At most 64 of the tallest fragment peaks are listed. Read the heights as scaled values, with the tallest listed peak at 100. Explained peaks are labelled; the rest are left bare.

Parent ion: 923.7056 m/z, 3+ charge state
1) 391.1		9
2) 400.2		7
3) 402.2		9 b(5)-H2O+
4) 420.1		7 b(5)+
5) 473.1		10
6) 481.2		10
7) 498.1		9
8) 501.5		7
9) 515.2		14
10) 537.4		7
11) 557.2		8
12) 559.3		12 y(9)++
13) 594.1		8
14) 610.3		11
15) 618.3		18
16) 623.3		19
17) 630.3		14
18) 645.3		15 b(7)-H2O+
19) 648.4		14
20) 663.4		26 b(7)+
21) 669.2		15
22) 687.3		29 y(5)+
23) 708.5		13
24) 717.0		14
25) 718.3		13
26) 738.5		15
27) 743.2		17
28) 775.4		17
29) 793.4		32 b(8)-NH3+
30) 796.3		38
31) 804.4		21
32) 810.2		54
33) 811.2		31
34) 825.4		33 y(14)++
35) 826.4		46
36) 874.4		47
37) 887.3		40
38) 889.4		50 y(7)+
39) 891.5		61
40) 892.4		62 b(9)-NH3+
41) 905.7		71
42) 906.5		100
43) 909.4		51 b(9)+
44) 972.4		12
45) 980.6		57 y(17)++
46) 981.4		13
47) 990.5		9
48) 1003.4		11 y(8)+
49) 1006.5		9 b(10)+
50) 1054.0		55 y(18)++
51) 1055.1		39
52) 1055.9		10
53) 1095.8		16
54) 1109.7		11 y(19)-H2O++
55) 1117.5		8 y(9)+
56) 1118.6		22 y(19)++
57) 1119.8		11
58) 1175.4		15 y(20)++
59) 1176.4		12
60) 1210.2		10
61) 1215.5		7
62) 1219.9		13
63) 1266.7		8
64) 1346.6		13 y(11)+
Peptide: SSSASNEFVPNTSDNN[Deamidated]NNSN[Deamidated]NHNM[Oxidation]R
Reliability: 30%
Next best: SSSASNEFVPNTSDN[Deamidated]NNNSN[Deamidated]NHNM[Oxidation]R (confidence 15%); SSSASNEFVPNTSDNN[Deamidated]NN[Deamidated]SNNHNM[Oxidation]R (confidence 10%); SSSASNEFVPNTSDNN[Deamidated]NNSNNHN[Deamidated]M[Oxidation]R (confidence 5%); another sequence or form (confidence 40%)
The peaks do not settle the modification site.
Neutral mass: 2768.095 Da

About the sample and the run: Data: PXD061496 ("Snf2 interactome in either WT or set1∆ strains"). This sample is of Saccharomyces cerevisiae origin. Sample details: material: Snf2-GFP affinity purification; extract: GFP nanobody pull-down, in-gel trypsin digest. The digestion used trypsin. MS instrument: Orbitrap Fusion. Low-resolution MS/MS; allow 0.5 m/z on fragment masses.